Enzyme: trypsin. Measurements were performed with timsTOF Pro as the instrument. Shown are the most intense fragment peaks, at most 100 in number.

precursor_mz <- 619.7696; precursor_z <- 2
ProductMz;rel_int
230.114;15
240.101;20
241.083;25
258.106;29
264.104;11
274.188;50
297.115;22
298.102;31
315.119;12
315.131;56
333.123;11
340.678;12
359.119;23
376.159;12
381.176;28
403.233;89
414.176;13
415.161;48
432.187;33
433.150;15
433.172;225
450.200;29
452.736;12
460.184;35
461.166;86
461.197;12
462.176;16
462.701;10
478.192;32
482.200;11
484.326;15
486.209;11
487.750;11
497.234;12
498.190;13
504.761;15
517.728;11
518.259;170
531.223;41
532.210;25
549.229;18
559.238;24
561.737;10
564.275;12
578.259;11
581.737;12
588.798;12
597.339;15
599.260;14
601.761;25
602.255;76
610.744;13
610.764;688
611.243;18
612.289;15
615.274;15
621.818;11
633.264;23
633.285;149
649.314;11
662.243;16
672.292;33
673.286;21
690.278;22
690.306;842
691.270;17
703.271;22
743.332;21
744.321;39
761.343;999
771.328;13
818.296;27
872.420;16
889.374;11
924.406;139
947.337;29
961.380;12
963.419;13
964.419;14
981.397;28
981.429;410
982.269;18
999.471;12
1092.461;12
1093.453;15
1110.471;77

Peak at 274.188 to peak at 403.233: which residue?
The separation is 129.045, consistent with glutamate (E) at residue mass 129.043.

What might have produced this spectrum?
QEGYAGDDEVR
How sure: very strong

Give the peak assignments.
y7 (761.343), y6 (690.306), p-H2O 2+ (610.764), y9 (981.429), y4 (518.259), y5 (633.285), y8 (924.406), y3 (403.233), b4-NH3 (461.166), y10 (1110.471), b3 (315.131), y2 (274.188), b5-H2O (531.223), y7-NH3 (744.321), b4-H2O (460.184), y6-H2O (672.292), b4 (478.192), b3-NH3 (298.102), b2 (258.106), a4 (450.200), b9-H2O (947.337), y7 2+ (381.176), b8-H2O (818.296), b2-NH3 (241.083), b5-NH3 (532.210), AGDD internal (359.119), b7-H2O (703.271), y7-H2O (743.332), y6-NH3 (673.286), b2-H2O (240.101), b5 (549.229), a2 (230.114), y10-NH3 (1093.453), y5-H2O (615.274), y9-H2O 13C (964.419), y9-H2O (963.419), y10-H2O (1092.461)

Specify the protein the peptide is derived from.
K Homology domain-containing protein (XAT740_LOCUS32415, A0A815IQE6, Adineta ricciae), residues 395 to 405 (other genes whose proteins hold it: 15).